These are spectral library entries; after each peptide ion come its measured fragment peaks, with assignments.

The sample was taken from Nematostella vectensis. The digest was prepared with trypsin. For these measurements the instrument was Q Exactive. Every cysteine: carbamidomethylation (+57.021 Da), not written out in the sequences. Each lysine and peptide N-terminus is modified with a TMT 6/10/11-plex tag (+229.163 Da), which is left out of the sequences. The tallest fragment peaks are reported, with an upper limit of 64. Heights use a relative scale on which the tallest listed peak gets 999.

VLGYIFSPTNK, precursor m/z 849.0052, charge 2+
230.1693,999 = whole tag
329.2372,446 = b1
688.4164,341 = y4
662.4054,295 = b4
301.2425,283 = a1
376.2734,264 = y1
1540.8715,249
442.3215,203 = b2
440.1967,197
499.3418,193 = b3
1369.7560,130
110.0712,124
490.3165,121 = y2
1010.5864,120
1539.8452,117
775.4407,109 = y5
279.1327,104
176.1588,102
922.5349,101
634.4103,97 = a4
292.1248,96
775.4919,95 = b5
1256.6765,88
1036.5958,88
136.0752,83 = immonium Y
120.0805,65 = immonium F
256.1490,62
414.3245,58 = a2
294.1212,53
1009.5869,53 = b7
747.4921,49 = a5
443.1534,49
1468.8251,46
188.1592,46
145.0491,45
967.6186,45
140.0468,44
202.0609,44
1368.7360,42
964.8765,41
123.1166,41
532.2891,41
1276.8201,40
1035.5916,39 = y7
1334.0916,39
722.0483,39
1364.8090,38
693.3522,36
270.7558,35
332.7344,34
248.1795,34
640.2773,34
211.1431,33
117.8057,33
369.2097,33
172.2024,32
620.4066,32
122.5766,31
196.1072,31
142.8421,30
163.2642,29
Chance of being right: 0.99

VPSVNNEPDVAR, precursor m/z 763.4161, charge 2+
230.1693,999 = whole tag
1197.5820,819 = y11
329.2373,554 = b1
301.2425,491 = a1
175.1183,324 = y1
345.2232,261 = y3
140.0466,240
1368.6805,228
557.3013,204 = y5
110.0711,94
969.5184,93 = b7
176.1588,93
1367.6801,75
1181.5941,67 = b9
540.2762,64 = y5-NH3
188.1590,59
914.4292,59 = y8
307.1039,58
168.0650,56
655.3370,53
102.0550,52 = immonium E
655.0018,49
1296.6434,48
376.2754,47
524.2965,46
158.0921,42 = y1-NH3
266.0783,41
1100.5275,41 = y10
287.1908,40
440.2609,39
1350.6506,39
164.0465,38
133.0427,36
185.0915,36 = PS internal
101.0709,35
229.1290,35 = y2-NH3
1179.5676,34 = y11-H2O
800.3840,33 = y7
612.3915,33 = b4
312.1546,33 = PDV internal
248.1802,33
740.3296,32
1013.4949,32 = y9
726.4327,31 = b5
213.0866,31 = PD internal
289.0939,31
574.2700,30
136.0753,30
150.0546,29
345.1976,29
158.1352,28
115.0865,28
325.1148,28
704.0658,28
698.0613,28
897.4020,27 = y8-NH3
680.3419,27
686.3445,26 = y6
1507.7971,26
284.1594,25 = PSV internal
601.3880,25
229.1851,25
1351.6886,25 = b11
112.0867,25 = immonium R-NH3
Chance of being right: 0.90